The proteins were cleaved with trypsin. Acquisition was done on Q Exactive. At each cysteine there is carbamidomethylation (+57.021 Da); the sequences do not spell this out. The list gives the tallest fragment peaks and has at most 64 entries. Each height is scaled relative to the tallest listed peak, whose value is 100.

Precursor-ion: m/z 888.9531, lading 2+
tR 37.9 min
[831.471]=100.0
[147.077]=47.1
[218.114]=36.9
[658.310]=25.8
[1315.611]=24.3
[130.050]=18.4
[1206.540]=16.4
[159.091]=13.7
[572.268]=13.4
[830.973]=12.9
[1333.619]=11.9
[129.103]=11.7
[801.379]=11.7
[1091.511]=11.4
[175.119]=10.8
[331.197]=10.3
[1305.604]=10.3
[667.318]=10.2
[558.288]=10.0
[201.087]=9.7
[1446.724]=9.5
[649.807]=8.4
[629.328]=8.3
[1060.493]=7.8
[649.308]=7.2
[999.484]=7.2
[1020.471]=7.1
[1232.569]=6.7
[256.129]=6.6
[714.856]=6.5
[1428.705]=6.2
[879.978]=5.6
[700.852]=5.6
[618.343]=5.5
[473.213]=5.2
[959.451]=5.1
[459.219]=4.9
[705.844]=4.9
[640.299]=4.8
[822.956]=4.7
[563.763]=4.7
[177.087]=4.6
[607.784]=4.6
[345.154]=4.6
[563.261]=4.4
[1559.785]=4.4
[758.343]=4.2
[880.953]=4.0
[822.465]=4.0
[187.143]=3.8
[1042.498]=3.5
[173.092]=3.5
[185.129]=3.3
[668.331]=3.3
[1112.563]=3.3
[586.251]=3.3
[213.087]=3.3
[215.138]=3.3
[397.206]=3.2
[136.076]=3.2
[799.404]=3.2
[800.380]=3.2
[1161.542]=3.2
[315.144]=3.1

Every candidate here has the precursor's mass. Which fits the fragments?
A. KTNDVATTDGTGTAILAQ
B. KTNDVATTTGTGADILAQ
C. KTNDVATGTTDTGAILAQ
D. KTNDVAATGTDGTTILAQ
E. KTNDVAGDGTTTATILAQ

E
Matched ions (b and y): 12 for A, 10 for B, 10 for C, 11 for D and 15 for E.

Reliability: near certain, 99%
Peaks accounted for:
130.050 y1-NH3
147.077 y1
173.092 int. TA
185.129 int. LA
187.143 int. TI-CO
201.087 y2-NH3
215.138 int. TI
218.114 y2
331.197 y3
459.219 b4
558.288 b5
572.268 b12-H2O²⁺
607.784 b13-H2O²⁺
629.328 b6
658.310 b14-H2O²⁺
667.318 b14²⁺
668.331 b7-H2O
714.856 b15-H2O²⁺
801.379 b8
959.451 b10
1042.498 b11-H2O
1060.493 b11
1161.542 b12
1232.569 b13
1315.611 b14-H2O
1333.619 b14
1428.705 b15-H2O
1446.724 b15
1559.785 b16